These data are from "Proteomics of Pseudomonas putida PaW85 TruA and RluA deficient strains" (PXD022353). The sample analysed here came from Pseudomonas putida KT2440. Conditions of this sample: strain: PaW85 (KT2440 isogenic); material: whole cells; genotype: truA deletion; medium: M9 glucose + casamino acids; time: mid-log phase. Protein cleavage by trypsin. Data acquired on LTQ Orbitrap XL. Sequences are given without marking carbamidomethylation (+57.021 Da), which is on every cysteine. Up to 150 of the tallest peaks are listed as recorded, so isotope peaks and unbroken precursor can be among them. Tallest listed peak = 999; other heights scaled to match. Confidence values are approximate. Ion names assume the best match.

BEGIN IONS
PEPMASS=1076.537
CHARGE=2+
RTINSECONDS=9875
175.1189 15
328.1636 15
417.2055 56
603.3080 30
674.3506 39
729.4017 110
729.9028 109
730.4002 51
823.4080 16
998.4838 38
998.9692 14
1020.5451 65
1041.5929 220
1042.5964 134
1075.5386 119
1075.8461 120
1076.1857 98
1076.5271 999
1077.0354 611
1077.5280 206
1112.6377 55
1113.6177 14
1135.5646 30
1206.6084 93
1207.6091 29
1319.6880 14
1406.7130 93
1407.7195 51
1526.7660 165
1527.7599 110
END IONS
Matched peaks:
175.1189 y1
603.3080 y5
674.3506 y6
1020.5451 y9
1135.5646 y10
1206.6084 y11
1319.6880 y12
1406.7130 y13
823.4080 y15-NH3²⁺
1076.5271 prec²⁺
1077.0354 prec²⁺ isotope
1077.5280 prec²⁺ 2nd isotope
1207.6091 y11 isotope
1407.7195 y13 isotope
Leading candidate: VFQDQQSLADAFKAGELER (prob. 90%)
Molecular formula: C94H146N26O32; Theoretical neutral mass: 2151.0596 Da; Protein: Phosphogluconate dehydratase (edd, Q88P43); Residues: 450-468; Organism: Pseudomonas putida; Order taken from the database: V1-Q6, A11-K13, G15-E18